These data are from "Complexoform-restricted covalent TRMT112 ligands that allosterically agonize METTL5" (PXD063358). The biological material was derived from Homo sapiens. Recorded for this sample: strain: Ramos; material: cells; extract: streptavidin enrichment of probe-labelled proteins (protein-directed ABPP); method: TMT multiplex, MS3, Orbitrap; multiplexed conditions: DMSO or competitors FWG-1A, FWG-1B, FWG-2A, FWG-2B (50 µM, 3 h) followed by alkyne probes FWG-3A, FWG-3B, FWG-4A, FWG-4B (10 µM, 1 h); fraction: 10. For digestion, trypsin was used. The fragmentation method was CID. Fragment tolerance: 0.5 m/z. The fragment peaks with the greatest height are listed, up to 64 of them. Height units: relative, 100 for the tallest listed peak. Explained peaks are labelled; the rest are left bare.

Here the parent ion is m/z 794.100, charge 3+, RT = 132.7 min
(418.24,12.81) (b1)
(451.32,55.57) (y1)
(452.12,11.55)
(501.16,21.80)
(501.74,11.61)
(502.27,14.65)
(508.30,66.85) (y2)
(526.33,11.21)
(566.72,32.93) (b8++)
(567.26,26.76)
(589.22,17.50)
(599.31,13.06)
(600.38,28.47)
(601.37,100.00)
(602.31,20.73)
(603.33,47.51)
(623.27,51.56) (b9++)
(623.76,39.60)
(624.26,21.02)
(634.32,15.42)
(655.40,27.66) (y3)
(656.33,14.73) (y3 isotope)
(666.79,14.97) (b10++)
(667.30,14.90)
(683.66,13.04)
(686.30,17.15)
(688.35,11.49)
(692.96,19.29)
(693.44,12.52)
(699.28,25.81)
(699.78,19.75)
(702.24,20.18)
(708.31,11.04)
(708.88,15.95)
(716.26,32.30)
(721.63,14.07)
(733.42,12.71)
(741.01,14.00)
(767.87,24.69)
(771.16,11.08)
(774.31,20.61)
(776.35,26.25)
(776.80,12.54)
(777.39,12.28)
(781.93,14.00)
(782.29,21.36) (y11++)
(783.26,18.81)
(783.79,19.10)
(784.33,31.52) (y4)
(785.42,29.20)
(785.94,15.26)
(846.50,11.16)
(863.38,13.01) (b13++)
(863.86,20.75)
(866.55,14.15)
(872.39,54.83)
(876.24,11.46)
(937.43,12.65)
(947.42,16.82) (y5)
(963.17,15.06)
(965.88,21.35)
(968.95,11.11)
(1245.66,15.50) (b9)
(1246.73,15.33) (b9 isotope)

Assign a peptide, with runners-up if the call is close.
[+304.2071]-IAPAC[+57.0215]AIMISTYEFGK[+304.2071], 99%